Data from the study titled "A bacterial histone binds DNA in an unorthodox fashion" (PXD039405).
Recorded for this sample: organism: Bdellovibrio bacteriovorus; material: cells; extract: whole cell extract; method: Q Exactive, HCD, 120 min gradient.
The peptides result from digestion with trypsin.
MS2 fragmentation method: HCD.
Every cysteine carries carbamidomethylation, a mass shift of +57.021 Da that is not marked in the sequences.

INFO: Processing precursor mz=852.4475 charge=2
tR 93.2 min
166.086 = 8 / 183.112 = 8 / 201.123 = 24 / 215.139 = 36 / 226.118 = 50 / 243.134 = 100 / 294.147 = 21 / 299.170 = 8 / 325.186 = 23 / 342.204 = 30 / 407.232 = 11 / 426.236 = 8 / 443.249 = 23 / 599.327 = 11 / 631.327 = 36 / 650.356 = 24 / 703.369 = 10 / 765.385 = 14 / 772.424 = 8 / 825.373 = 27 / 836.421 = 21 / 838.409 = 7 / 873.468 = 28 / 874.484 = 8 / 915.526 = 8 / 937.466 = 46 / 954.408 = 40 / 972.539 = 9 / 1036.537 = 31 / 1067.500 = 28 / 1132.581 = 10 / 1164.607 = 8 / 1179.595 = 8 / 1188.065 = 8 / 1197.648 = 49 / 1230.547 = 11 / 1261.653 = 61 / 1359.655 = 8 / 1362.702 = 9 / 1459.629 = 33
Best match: LEVTPQVTADGSVIM[Oxidation]K [almost certain, 99%]
Chemical formula: C73H126N18O26S; Precursor mass error: -0.4 ppm; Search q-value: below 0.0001; Stretches of unproven order: L1-E2, G11-V13, M15-K16
Peak labels:
166.086 = 8 "n/a" / 183.112 = 8 "internal VT-H2O" / 201.123 = 24 "internal VT" / 215.139 = 36 "a2" / 226.118 = 50 "internal PQ" / 243.134 = 100 "b2" / 294.147 = 21 "y2" / 299.170 = 8 "n/a" / 325.186 = 23 "internal PQV" / 342.204 = 30 "b3" / 407.232 = 11 "y3" / 426.236 = 8 "internal VTPQ" / 443.249 = 23 "b4" / 599.327 = 11 "y12-CH4SO++" / 631.327 = 36 "y12++" / 650.356 = 24 "y6" / 703.369 = 10 "n/a" / 765.385 = 14 "y7" / 772.424 = 8 "y8-CH4SO" / 825.373 = 27 "n/a" / 836.421 = 21 "y8" / 838.409 = 7 "n/a" / 873.468 = 28 "y9-CH4SO" / 874.484 = 8 "n/a" / 915.526 = 8 "n/a" / 937.466 = 46 "y9" / 954.408 = 40 "n/a" / 972.539 = 9 "y10-CH4SO" / 1036.537 = 31 "y10" / 1067.500 = 28 "n/a" / 1132.581 = 10 "n/a" / 1164.607 = 8 "y11" / 1179.595 = 8 "n/a" / 1188.065 = 8 "n/a" / 1197.648 = 49 "y12-CH4SO" / 1230.547 = 11 "n/a" / 1261.653 = 61 "y12" / 1359.655 = 8 "n/a" / 1362.702 = 9 "y13" / 1459.629 = 33 "n/a"